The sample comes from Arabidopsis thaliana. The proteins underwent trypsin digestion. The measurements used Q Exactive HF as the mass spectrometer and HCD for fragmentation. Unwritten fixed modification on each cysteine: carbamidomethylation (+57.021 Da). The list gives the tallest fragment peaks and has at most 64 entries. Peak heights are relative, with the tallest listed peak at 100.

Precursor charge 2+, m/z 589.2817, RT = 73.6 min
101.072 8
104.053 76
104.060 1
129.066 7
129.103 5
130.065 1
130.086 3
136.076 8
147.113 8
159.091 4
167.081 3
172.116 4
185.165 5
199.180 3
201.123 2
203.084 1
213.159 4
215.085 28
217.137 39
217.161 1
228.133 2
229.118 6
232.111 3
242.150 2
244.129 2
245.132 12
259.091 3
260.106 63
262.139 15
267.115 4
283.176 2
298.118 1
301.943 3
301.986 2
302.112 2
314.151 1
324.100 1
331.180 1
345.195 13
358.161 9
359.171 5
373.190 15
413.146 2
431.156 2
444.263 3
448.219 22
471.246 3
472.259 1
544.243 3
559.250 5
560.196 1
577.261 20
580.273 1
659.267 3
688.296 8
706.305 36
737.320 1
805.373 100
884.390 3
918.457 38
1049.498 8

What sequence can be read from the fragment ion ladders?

With a charge of 2+, the precursor at m/z 589.2817 amounts to 1176.549 Da as a neutral molecule.

Beginning at water plus a proton (19.018), read the y ions from the C-terminus:
y1 147.113: +128.095 = K
y2 262.139: +115.026 = D
y3 448.219: +186.080 = W
y4 577.261: +129.042 = E
y5 706.305: +129.044 = E
y6 805.373: +99.068 = V
y7 918.457: +113.084 = L/I
y8 1049.498: +131.041 = M
Last y ion to MH+: 128.06 = perhaps Q, or A + G (order unknown)

b ladder (N-terminus first), start = proton (1.007):
b ion 129.066: +128.059 = perhaps Q, or A + G (order unknown)
b ion 260.106: +131.040 = M
b ion 373.190: +113.084 = L/I
b ion 472.259: +99.069 = V

Partial sequence: [128.059 Da]MLVEEWDK. Mass does not tell L from I, so L stands for either.

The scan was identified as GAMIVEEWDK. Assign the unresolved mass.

- GA: calculated 128.059, observed 128.059
The peptide's calculated mass is 1176.549 Da.

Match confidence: almost certain
Assignments: y6 = 805.373, imm(M) = 104.053, b3 = 260.106, int(MI-CO) = 217.137, y7 = 918.457, y5 = 706.305, y3 = 448.219, y4 = 577.261, y2 = 262.139, b4 = 373.190, a4 = 345.195, int(MI) = 245.132, int(VEE) = 358.161, a2 = 101.072, y8 = 1049.498, y5-H2O = 688.296, y1 = 147.113, b2 = 129.066, int(VE) = 229.118, int(IV-CO) = 185.165, y4-H2O = 559.250, y1-H2O = 129.103, imm(W) = 159.091, int(IV) = 213.159, int(VEEW) = 544.243, int(IVEE) = 471.246, y1-NH3 = 130.086, a5 = 444.263, a3 = 232.111, int(EE) = 259.091, int(EWD) = 431.156, int(EWD-H2O) = 413.146, int(WD) = 302.112, y2-H2O = 244.129, int(VE-CO) = 201.123, int(AM) = 203.084, b5 = 472.259, int(EEWD) = 560.196, prec-H2O++ = 580.273